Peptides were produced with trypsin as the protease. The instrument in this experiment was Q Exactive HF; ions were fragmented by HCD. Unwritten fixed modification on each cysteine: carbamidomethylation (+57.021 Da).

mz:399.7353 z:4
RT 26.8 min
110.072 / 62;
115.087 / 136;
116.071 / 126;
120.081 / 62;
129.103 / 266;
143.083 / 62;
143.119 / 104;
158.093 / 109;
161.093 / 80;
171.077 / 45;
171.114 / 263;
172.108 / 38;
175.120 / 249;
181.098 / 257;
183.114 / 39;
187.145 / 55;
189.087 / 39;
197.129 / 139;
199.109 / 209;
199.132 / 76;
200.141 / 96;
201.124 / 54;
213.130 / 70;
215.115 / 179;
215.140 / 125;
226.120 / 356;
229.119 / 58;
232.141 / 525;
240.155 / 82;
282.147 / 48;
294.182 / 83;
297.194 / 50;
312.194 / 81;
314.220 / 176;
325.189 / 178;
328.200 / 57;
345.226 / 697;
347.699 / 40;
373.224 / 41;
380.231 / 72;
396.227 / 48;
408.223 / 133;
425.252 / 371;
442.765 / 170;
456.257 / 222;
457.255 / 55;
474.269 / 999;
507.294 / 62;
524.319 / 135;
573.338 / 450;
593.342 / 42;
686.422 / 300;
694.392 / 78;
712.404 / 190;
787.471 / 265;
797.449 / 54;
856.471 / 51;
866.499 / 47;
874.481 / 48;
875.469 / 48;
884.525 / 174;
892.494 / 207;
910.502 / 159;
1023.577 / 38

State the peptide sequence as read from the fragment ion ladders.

The precursor appears at m/z 399.7353 with charge 4+; its neutral mass is 1594.912 Da.

y series read C-terminus first; origin at water plus a proton (19.018):
y1 175.120: +156.102 = R
y2 232.141: +57.021 = G
y3 345.226: +113.085 = L/I
y4 474.269: +129.043 = E
y5 573.338: +99.069 = V
y6 686.422: +113.084 = L/I
y7 787.471: +101.049 = T
y8 884.525: +97.054 = P
MH+ - last y ion: 711.39 = an unassigned stretch

We read the b series from the N-terminus, starting from a proton (1.007):
b2 200.141: +199.134 = a mass that would fit A + K
b3 297.194: +97.053 = P
b4 425.252: +128.058 = Q
b5 524.319: +99.067 = V
b7 712.404: +188.085 = a mass that would fit S + T
b9 910.502: +198.098 = a mass that would fit P + T
b10 1023.577: +113.075 = L/I

Partial sequence: (199.134 Da)PQV(188.085 Da)PTLVELGR. L stands for leucine or isoleucine, which have the same mass.

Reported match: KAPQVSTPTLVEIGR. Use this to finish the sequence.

Gap 199.134 -> KA (199.132)
Gap 188.085 -> ST (188.080)
Calculated mass 1594.904 Da; observed 1594.912 Da.

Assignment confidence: 99%
Fragment annotation:
| m/z | ion |
|---|---|
| 143.119 | internal IG-CO |
| 158.093 | y1-NH3 |
| 161.093 | internal ST-CO |
| 171.077 | internal ST-H2O |
| 171.114 | internal IG |
| 175.120 | y1 |
| 181.098 | internal TP-H2O |
| 183.114 | b2-NH3 |
| 187.145 | internal TL-CO |
| 189.087 | internal ST |
| 197.129 | internal TL-H2O |
| 199.109 | internal TP |
| 200.141 | b2 |
| 201.124 | internal VE-CO |
| 213.130 | b4 2+ |
| 215.115 | y2-NH3 |
| 215.140 | internal TL |
| 226.120 | internal PQ |
| 229.119 | internal VE |
| 232.141 | y2 |
| 294.182 | internal PTL-H2O |
| 297.194 | b3 |
| 312.194 | internal PTL |
| 325.189 | internal PQV |
| 328.200 | y3-NH3 |
| 345.226 | y3 |
| 347.699 | b7-H2O 2+ |
| 396.227 | b8-H2O 2+ |
| 408.223 | b4-NH3 |
| 425.252 | b4 |
| 442.765 | y8 2+ |
| 456.257 | y4-H2O |
| 474.269 | y4 |
| 507.294 | b5-NH3 |
| 524.319 | b5 |
| 573.338 | y5 |
| 593.342 | b6-H2O |
| 686.422 | y6 |
| 694.392 | b7-H2O |
| 712.404 | b7 |
| 787.471 | y7 |
| 884.525 | y8 |
| 892.494 | b9-H2O |
| 910.502 | b9 |
| 1023.577 | b10 |